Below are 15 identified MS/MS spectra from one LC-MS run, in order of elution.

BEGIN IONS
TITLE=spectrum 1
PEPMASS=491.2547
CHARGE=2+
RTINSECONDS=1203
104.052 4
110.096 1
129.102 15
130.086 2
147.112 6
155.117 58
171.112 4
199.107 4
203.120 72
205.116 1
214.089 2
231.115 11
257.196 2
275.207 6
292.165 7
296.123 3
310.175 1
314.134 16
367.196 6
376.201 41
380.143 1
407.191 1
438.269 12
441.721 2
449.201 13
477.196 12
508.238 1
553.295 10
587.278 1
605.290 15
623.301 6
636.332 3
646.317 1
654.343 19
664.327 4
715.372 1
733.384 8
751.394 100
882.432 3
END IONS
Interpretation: VMPTDYKK (high)
Modified residues: none
Organism: Flavobacterium johnsoniae
Ion assignments: y1 147.112; y2 275.207; y3 438.269; y4 553.295; y5 654.343; y6 751.394; y6^2+ 376.201; y7 882.432; y7^2+ 441.721; b2 231.115; y1-18 129.102; y1-17 130.086; y2-18 257.196; y5-18 636.332; y6-18 733.384; y6-18^2+ 367.196; a2 203.120; internal PT-28 171.112; internal PT 199.107; internal YK 292.165; internal PTD-18 296.123; internal PTD 314.134; internal TDY 380.143; internal DYK 407.191; internal PTDY 477.196; internal TDYK 508.238; internal PTDYK 605.290; imm. M 104.052

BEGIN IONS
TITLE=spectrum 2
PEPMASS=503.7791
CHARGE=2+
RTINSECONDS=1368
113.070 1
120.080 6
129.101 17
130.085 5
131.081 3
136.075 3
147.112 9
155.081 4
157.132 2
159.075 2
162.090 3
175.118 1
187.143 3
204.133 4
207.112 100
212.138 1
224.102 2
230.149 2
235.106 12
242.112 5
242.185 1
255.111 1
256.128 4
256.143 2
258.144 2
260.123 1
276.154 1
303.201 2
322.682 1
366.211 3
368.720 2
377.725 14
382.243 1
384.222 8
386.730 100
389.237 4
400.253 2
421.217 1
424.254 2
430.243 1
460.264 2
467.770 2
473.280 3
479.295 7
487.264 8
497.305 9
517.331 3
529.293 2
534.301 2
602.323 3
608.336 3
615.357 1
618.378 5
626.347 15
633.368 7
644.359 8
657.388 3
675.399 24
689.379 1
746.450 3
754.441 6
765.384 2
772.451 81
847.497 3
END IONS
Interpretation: SFPGTKLEK (high)
Modified residues: none
Organism: Flavobacterium johnsoniae
Ion assignments: y1 147.112; y2 276.154; y3 389.237; y4 517.331; y5 618.378; y6 675.399; y7 772.451; y7^2+ 386.730; y8^2+ 460.264; b2 235.106; y1-18 129.101; y1-17 130.085; y2-18 258.144; y6-18 657.388; y7-18 754.441; y7-18^2+ 377.725; a2 207.112; internal GT-28 131.081; internal PG 155.081; internal GT 159.075; internal TK-18 212.138; internal TK 230.149; internal KL 242.185; internal PGT 256.128; internal PGTK 384.222; internal GTKL 400.253; internal PGTKL 497.305; internal PGTKLE 626.347; imm. F 120.080

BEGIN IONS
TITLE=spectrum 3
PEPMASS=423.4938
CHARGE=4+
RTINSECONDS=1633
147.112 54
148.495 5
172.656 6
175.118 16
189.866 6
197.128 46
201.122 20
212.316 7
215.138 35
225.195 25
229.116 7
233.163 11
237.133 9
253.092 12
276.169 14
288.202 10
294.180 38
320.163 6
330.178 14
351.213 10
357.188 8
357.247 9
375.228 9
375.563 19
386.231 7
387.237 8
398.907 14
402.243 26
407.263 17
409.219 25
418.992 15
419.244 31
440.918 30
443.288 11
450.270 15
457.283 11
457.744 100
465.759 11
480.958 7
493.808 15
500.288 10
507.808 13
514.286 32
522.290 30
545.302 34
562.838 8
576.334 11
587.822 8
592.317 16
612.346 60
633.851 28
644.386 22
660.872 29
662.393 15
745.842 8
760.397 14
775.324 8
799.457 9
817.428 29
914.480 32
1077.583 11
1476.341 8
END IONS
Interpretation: EIKPPRPLTHDLFK (high)
Modified residues: none
Organism: Flavobacterium johnsoniae
Ion assignments: y1 147.112; y2 294.180; y3 407.263; y4 522.290; y5^2+ 330.178; y6 760.397; y10^2+ 612.346; y11^2+ 660.872; y11^3+ 440.918; y2-18 276.169; b4-18 450.270; b8-18^2+ 457.283; b9-18^2+ 507.808; b10-18^2+ 576.334; b11-18^2+ 633.851; a2 215.138; prec-18^4+ 418.992; internal PPR 351.213; internal PPRPLT 662.393

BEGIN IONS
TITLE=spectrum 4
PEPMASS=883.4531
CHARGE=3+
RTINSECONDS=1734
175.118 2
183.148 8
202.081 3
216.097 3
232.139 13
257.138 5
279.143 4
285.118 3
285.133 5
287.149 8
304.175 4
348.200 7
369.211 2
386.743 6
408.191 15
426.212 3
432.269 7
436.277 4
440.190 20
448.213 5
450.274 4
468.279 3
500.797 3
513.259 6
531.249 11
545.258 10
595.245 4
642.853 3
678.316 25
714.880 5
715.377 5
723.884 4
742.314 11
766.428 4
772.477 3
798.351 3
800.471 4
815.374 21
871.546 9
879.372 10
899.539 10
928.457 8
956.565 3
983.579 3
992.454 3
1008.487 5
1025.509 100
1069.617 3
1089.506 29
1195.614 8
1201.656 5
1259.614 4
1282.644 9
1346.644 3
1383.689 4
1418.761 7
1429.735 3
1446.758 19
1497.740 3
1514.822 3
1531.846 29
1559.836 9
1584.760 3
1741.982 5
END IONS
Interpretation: FRKPGTLVTSNTSGIPIHFM[+15.9949]SEGR (high)
Modified residues: oxidation on M20
Organism: Flavobacterium johnsoniae
Ion assignments: y1 175.118; y2 232.139; y4 448.213; y5 595.245; y6 742.314; y7 879.372; y7^2+ 440.190; y8 992.454; y9 1089.506; y9^2+ 545.258; y11 1259.614; y12 1346.644; b2 304.175; b3 432.269; b7 800.471; b8 899.539; b8^2+ 450.274; b9^2+ 500.797; b11 1201.656; b14 1446.758; b14^2+ 723.884; b15 1559.836; y4-17^2+ 216.097; y5-64 531.249; y6-64 678.316; y7-64 815.374; y7-64^2+ 408.191; y8-64 928.457; y9-64 1025.509; y9-64^2+ 513.259; y11-64 1195.614; y12-64 1282.644; y13-64 1383.689; y14-64 1497.740; y15-64 1584.760; b2-17 287.149; b10-18 1069.617; b12-18^2+ 642.853; b14-17 1429.735; b14-18^2+ 714.880; b14-17^2+ 715.377; a7 772.477; a8 871.546; a14 1418.761; a15 1531.846; internal PIH 348.200; internal PGTL 369.211; internal PGTLV 468.279

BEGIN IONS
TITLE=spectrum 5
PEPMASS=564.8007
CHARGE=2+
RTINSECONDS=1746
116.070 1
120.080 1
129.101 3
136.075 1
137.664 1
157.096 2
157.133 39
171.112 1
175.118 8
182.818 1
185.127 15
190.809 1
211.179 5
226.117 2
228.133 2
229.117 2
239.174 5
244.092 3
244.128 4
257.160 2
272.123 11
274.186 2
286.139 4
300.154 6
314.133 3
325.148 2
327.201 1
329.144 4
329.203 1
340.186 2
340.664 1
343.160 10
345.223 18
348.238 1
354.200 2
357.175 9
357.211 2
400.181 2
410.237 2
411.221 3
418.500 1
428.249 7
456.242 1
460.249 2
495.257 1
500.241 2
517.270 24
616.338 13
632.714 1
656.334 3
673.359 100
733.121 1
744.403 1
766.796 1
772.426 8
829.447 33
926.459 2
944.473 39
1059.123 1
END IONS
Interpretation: ALDGVGVGDAVR (high)
Modified residues: none
Organism: Flavobacterium johnsoniae
Ion assignments: y1 175.118; y2 274.186; y3 345.223; y4 460.249; y5 517.270; y6 616.338; y7 673.359; y8 772.426; y9 829.447; y10 944.473; b2 185.127; b3 300.154; b4 357.175; b5 456.242; y2-17 257.160; y5-17 500.241; y7-17 656.334; y10-18 926.459; b6-18 495.257; a2 157.133; a5 428.249; internal GV-28 129.101; internal GV 157.096; internal AV 171.112; internal LD 229.117; internal GDA 244.092; internal DGV 272.123; internal LDG 286.139; internal DGVG 329.144; internal VGDA 343.160

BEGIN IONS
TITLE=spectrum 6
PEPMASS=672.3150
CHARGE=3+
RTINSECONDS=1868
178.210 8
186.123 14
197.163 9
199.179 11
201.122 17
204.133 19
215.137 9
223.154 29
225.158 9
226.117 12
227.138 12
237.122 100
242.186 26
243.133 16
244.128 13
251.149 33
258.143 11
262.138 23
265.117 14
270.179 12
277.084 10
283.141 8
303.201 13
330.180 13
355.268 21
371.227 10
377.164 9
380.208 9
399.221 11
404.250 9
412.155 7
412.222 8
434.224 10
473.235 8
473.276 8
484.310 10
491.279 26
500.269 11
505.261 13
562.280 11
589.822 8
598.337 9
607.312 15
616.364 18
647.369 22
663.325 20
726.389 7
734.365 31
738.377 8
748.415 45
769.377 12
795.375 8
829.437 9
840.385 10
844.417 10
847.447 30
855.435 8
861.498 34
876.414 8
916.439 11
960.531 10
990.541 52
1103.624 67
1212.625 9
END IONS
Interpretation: TYM[+15.9949]EYVDHLIATGKDDK (high)
Modified residues: oxidation on M3
Organism: Flavobacterium johnsoniae
Ion assignments: y2 262.138; y3 377.164; y4 505.261; y5 562.280; y6 663.325; y7 734.365; y8 847.447; y9 960.531; y11 1212.625; b2 265.117; b3 412.155; y2-18 244.128; y8-18 829.437; a2 237.122
Probable co-eluting peptide: HLFSLAGEDKFYTAGTEK (3+), giving b2 251.149; y4 434.224; b7 726.389; b8 855.435; y8 916.439

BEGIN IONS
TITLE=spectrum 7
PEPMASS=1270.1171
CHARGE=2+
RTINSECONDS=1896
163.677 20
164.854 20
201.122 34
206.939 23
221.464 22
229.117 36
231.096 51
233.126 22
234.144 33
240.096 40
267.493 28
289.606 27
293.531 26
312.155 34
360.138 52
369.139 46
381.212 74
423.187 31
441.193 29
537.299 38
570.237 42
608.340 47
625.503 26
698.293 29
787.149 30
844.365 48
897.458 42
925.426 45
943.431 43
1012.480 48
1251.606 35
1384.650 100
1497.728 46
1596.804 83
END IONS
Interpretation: EVTEEQQVVIDEKDSTTAGVFSK (high)
Modified residues: none
Organism: Flavobacterium johnsoniae
Ion assignments: y2 234.144; y3 381.212; y5 537.299; y6 608.340; y9 897.458; y10 1012.480; y13 1384.650; y14 1497.728; y15 1596.804; b2 229.117; b7 844.365; b8 943.431; y12-18 1251.606; b3-18 312.155; b4-18 441.193; b5-18 570.237; b6-18 698.293; b8-18 925.426; a2 201.122; internal TE 231.096; internal TEE 360.138

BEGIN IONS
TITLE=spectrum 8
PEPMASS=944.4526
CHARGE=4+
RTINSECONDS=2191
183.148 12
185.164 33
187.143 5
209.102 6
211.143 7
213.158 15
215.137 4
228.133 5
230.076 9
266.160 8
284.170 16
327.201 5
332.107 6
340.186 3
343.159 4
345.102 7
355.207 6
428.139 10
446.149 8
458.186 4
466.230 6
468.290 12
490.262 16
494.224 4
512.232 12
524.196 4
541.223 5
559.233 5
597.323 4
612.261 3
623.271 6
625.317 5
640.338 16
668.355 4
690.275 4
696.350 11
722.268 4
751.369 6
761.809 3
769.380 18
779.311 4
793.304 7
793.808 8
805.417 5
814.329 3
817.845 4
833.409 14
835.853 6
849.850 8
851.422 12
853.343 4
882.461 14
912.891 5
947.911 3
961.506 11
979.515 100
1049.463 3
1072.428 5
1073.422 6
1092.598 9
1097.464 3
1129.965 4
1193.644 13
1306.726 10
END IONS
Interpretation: VLNDDTIAAGM[+15.9949]GFGTHPHDNM[+15.9949]EIITIPLEGDLAHK (fairly high)
Modified residues: oxidation on M11 and oxidation on M21
Organism: Flavobacterium johnsoniae
Ion assignments: y2 284.170; y3 355.207; y4 468.290; y6 640.338; y7 769.380; y8 882.461; y9 979.515; y9^2+ 490.262; y10 1092.598; y11 1193.644; y11^2+ 597.323; y12 1306.726; b2 213.158; b3 327.201; y2-18 266.160; y7-18 751.369; y9-18 961.506; a2 185.164; internal IP-28 183.148; internal TI-28 187.143; internal AH 209.102; internal IP 211.143; internal TI 215.137; internal LN 228.133; internal ND 230.076; internal DDT 332.107; internal PLE 340.186; internal LND 343.159; internal NDD 345.102; internal NDDT 446.149; internal LNDD 458.186; internal PLEGD 512.232; internal PLEGDL 625.317

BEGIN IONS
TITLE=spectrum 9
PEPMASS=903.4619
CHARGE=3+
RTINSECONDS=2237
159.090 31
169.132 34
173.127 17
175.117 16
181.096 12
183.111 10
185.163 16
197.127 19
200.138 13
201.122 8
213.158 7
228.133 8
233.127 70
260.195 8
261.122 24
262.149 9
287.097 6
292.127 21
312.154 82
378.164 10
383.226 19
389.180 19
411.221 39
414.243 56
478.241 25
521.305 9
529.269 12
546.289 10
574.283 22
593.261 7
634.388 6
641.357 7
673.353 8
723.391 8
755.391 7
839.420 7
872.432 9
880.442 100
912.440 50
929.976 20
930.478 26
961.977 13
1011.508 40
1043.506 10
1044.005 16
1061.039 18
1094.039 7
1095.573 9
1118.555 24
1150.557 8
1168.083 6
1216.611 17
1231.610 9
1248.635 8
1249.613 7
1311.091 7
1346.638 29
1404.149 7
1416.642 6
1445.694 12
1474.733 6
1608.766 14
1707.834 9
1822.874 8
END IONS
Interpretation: VIPVDVYVPGC[+57.0215]PPRPEQIVDGVM[+15.9949]R (fairly high)
Modified residues: carbamidomethylation on C11 and oxidation on M23
Organism: Flavobacterium johnsoniae
Ion assignments: y1 175.117; y4 478.241; y5 593.261; y13^2+ 755.391; y16^2+ 912.440; y17^2+ 961.977; y18^2+ 1043.506; y20^2+ 1150.557; b2 213.158; y4-64 414.243; y5-64 529.269; y10-64 1095.573; y13-64^2+ 723.391; y16-64^2+ 880.442; y17-64^2+ 929.976; y18-64^2+ 1011.508; y20-64^2+ 1118.555; a2 185.163; y17-64^2+ 13C 930.478; y18^2+ 13C 1044.005

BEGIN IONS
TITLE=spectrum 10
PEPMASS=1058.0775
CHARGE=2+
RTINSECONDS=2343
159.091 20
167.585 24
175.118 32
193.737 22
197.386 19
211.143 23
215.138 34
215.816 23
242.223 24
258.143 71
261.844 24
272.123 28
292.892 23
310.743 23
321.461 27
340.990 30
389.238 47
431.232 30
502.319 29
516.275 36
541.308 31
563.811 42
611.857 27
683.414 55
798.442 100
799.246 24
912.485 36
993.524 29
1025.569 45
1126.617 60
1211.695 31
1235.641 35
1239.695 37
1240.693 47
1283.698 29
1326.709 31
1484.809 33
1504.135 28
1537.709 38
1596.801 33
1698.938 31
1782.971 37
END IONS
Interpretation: RGSGVLIDNLTISGETLLEK (fairly high)
Modified residues: none
Organism: Flavobacterium johnsoniae
Ion assignments: y3 389.238; y4 502.319; b7 683.414; b8 798.442; b9 912.485; b10 1025.569; b11 1126.617; b11^2+ 563.811; b12 1239.695; y2-18 258.143; b16-17 1596.801; b12 13C 1240.693

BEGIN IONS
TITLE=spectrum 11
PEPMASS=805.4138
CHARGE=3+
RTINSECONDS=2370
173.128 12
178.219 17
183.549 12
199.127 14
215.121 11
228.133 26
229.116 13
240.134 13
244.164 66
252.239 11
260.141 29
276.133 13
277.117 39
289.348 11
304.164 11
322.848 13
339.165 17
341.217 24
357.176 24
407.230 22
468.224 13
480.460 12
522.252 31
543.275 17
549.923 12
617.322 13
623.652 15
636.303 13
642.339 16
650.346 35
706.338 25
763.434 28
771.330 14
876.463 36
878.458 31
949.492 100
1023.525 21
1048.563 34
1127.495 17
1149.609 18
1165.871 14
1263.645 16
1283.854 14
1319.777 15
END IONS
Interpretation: MKFELNLFQNTVADLKDYPK (high)
Modified residues: none
Organism: Flavobacterium johnsoniae
Ion assignments: y2 244.164; y3 407.230; y4 522.252; y5 650.346; y6 763.434; y7 878.458; y8 949.492; y9 1048.563; y10 1149.609; y11 1263.645; b2 260.141; b7 876.463; b8 1023.525; internal LN 228.133; internal DL 229.116; internal FQ 276.133; internal FE 277.117; internal ELN-18 339.165; internal LNL 341.217; internal ELN 357.176

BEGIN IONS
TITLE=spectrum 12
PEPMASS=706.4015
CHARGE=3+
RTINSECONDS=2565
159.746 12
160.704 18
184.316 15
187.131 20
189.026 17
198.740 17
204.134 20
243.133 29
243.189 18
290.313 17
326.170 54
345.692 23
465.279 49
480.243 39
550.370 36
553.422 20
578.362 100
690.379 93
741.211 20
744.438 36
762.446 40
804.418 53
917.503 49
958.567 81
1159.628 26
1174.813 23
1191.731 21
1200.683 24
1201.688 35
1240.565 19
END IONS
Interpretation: LLTHIPSPVLEINPIDAFK (fairly high)
Modified residues: none
Organism: Flavobacterium johnsoniae
Ion assignments: y4 480.243; y6 690.379; y6^2+ 345.692; y7 804.418; y8 917.503; y10 1159.628; b4 465.279; b5 578.362; b7 762.446; b9 958.567; b11 1200.683; b7-18 744.438; a5 550.370; internal LE 243.133; internal PID 326.170; b11 13C 1201.688

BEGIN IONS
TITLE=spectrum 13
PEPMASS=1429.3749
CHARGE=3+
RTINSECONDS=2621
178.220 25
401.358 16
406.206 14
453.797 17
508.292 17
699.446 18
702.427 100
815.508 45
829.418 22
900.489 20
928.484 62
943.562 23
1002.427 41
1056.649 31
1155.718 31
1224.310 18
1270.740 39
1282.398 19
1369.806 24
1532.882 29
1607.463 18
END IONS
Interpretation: KVSETFHVPTVTDIHTNEDADM[+15.9949]AAQYVDVLQIPAFLVR (fairly high)
Modified residues: oxidation on M22
Organism: Flavobacterium johnsoniae
Ion assignments: y6 702.427; y7 815.508; y8 943.562; y9 1056.649; y10 1155.718; y11 1270.740; y12 1369.806; y13 1532.882; b7 829.418; b8 928.484; b7-18^2+ 406.206; a8 900.489

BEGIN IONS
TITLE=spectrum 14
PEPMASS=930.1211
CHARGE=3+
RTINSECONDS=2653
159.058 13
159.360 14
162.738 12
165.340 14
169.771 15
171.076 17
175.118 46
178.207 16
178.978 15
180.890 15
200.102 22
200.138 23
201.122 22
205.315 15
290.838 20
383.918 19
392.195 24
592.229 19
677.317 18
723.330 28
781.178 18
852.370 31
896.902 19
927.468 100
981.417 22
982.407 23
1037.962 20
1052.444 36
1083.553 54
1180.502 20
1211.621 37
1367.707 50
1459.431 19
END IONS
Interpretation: EVEHDIEEAQQIGVQGVPFFVFDR (fairly high)
Modified residues: none
Organism: Flavobacterium johnsoniae
Ion assignments: y1 175.118; y7 927.468; y9 1083.553; y10 1211.621; y12 1367.707; b6 723.330; b7 852.370; b8 981.417; b9 1052.444; b10 1180.502; b5-18 592.229; a2 201.122; internal AQ 200.102; internal PFF 392.195

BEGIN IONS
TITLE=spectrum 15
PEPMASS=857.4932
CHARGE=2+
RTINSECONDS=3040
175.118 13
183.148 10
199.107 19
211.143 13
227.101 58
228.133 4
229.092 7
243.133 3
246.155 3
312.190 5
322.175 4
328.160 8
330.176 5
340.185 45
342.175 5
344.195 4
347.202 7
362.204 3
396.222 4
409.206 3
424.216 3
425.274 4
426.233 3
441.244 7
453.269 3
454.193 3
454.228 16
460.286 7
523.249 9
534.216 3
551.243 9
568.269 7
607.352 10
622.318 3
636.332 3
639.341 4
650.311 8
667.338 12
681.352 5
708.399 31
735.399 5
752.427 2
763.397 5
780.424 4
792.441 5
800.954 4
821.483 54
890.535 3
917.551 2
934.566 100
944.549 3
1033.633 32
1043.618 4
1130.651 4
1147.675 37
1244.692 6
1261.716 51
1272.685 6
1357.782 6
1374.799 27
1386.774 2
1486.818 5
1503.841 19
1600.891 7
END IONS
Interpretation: IPELNNVIITFLTAR (high)
Modified residues: none
Organism: Flavobacterium johnsoniae
Ion assignments: y1 175.118; y2 246.155; y3 347.202; y4 460.286; y5 607.352; y6 708.399; y7 821.483; y8 934.566; y9 1033.633; y10 1147.675; y11 1261.716; y12 1374.799; y13 1503.841; y13^2+ 752.427; y14 1600.891; y14^2+ 800.954; b2 211.143; b3 340.185; b4 453.269; b6 681.352; b7 780.424; y3-17 330.176; y10-17 1130.651; y11-17 1244.692; y12-17 1357.782; y13-17 1486.818; y14-17^2+ 792.441; b3-18 322.175; b7-17 763.397; a2 183.148; a3 312.190; a4 425.274; internal PE-28 199.107; internal PE 227.101; internal LN 228.133; internal NN 229.092; internal EL 243.133; internal NNV 328.160; internal LNN 342.175; internal ITF-18 344.195; internal ITF 362.204; internal LNNV 441.244; internal PELN 454.228; internal PELNN 568.269; internal PELNNV 667.338

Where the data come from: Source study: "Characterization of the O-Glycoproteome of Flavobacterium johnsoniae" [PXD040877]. Sample from Flavobacterium johnsoniae UW101. Conditions of this sample: strain: UW101; material: soluble fraction; extract: SDS-PAGE gel bands, trypsin digest. The digesting enzyme was trypsin. The peptides were measured on Orbitrap Fusion Lumos.